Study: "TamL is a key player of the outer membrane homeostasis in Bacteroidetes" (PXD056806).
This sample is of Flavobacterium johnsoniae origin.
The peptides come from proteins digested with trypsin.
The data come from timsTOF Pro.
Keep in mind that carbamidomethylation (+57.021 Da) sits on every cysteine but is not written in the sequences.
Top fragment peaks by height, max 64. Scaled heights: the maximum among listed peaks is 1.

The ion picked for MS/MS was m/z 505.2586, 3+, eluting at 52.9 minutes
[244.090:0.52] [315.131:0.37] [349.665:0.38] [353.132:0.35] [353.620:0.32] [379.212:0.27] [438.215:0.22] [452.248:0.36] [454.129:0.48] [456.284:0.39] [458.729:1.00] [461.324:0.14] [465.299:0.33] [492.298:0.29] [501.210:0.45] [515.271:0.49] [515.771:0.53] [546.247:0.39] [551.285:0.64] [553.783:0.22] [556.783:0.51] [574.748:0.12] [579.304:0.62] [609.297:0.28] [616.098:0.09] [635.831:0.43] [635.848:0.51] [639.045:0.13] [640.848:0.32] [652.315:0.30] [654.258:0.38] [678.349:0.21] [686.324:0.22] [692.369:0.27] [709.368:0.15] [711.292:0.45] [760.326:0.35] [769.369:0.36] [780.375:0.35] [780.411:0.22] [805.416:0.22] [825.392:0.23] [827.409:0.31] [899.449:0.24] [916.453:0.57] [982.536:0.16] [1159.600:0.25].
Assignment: DQLGALHSFETAPK
Chance of being right: 0.90
Modified residues: none
Molecular formula: C67H104N18O22
Theoretical neutral mass: 1512.7573 Da
Matched intensity: 32%
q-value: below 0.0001
Protein: Periplasmic binding protein (Fjoh_2323, A5FHG5)
Taxon: Flavobacterium johnsoniae
Precursor neutral mass: 1512.754 Da
Order not shown by the fragments: D1-Q2, G4-A5, H7-S8, F9-K14
Peak identities: 244.090 b2; 379.212 internal-GALH; 458.729 y8²⁺; 501.210 internal-HSFE; 515.271 y9²⁺; 515.771 y9²⁺ iso1; 579.304 y11²⁺; 635.848 y12²⁺; 692.369 y6; 916.453 y8